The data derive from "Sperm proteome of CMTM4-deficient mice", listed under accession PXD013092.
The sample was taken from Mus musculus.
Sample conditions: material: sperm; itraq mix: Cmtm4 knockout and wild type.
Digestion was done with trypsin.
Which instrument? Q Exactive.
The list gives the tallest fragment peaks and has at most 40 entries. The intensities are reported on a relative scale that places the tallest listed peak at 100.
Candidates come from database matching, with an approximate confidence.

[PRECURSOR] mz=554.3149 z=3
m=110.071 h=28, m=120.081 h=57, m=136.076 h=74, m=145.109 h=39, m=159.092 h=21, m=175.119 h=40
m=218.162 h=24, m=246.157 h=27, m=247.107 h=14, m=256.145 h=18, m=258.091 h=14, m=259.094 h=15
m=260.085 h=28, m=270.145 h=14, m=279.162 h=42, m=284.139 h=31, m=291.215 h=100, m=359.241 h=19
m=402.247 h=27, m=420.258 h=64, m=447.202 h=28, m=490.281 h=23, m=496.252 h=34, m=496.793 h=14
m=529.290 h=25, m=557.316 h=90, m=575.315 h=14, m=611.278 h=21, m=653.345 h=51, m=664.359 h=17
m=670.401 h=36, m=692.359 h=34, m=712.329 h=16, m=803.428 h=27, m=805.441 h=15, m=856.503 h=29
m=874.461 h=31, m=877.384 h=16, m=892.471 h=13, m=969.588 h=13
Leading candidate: (itraq4)-TPWYISVIHEK(itraq4)
Conf.: very strong, 99%
Lower-ranked matches: -
Modified residues: an iTRAQ 4-plex tag on the N-terminus and an iTRAQ 4-plex tag on K11
Formula: C74[13C]6H121N17[15N]2O19
Matched intensity: 66%
Bond coverage: 9 of 10
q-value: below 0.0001
Organism: Mus musculus
Marked peaks:
m=110.071 h=28 "imm. H", m=120.081 h=57 "?", m=136.076 h=74 "imm. Y", m=145.109 h=39 "cleaved tag", m=159.092 h=21 "imm. W", m=175.119 h=40 "?"
m=218.162 h=24 "a1", m=246.157 h=27 "b1", m=247.107 h=14 "?", m=256.145 h=18 "internal PW-CO", m=258.091 h=14 "?", m=259.094 h=15 "?"
m=260.085 h=28 "?", m=270.145 h=14 "?", m=279.162 h=42 "y3^2", m=284.139 h=31 "internal PW", m=291.215 h=100 "y1", m=359.241 h=19 "?"
m=402.247 h=27 "y2-H2O", m=420.258 h=64 "y2", m=447.202 h=28 "internal PWY", m=490.281 h=23 "?", m=496.252 h=34 "?", m=496.793 h=14 "?"
m=529.290 h=25 "b3", m=557.316 h=90 "y3", m=575.315 h=14 "?", m=611.278 h=21 "?", m=653.345 h=51 "?", m=664.359 h=17 "a4"
m=670.401 h=36 "y4", m=692.359 h=34 "b4", m=712.329 h=16 "?", m=803.428 h=27 "?", m=805.441 h=15 "b5", m=856.503 h=29 "y6"
m=874.461 h=31 "b6-H2O", m=877.384 h=16 "?", m=892.471 h=13 "b6", m=969.588 h=13 "y7"